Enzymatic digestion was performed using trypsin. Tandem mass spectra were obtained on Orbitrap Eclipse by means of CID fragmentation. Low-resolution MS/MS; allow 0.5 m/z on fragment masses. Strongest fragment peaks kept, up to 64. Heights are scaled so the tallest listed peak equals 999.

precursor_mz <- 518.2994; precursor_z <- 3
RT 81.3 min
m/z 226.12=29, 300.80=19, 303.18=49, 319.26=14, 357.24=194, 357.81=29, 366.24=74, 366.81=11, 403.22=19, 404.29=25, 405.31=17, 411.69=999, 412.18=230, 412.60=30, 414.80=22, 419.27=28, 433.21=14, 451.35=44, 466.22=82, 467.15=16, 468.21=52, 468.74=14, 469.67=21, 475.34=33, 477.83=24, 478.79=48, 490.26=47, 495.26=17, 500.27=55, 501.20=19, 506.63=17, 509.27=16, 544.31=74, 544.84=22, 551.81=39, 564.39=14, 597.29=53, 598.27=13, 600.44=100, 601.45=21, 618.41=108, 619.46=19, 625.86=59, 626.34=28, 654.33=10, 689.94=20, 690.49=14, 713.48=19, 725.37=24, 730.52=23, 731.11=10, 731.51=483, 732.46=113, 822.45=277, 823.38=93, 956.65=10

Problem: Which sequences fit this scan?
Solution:
  [+304.2071]-VLTLPQMYGAR (confidence 99%)

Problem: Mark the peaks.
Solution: {"y3": 303.18, "y4": 466.22, "y5": 597.29, "y6": 725.37, "y7": 822.45, "y7++": 411.69, "y8++": 468.21, "b1": 404.29, "b3": 618.41, "b4": 731.51, "b5++": 414.80, "b6": 956.65, "b6++": 478.79, "b7++": 544.31, "b8++": 625.86, "b3-H2O": 600.44, "y4 M+1": 467.15, "y5 M+1": 598.27, "b3-H2O M+1": 601.45, "b3 M+1": 619.46, "b4 M+1": 732.46, "y7 M+1": 823.38}

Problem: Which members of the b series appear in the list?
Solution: b1, b3, b4, b5, b6, b7 and b8.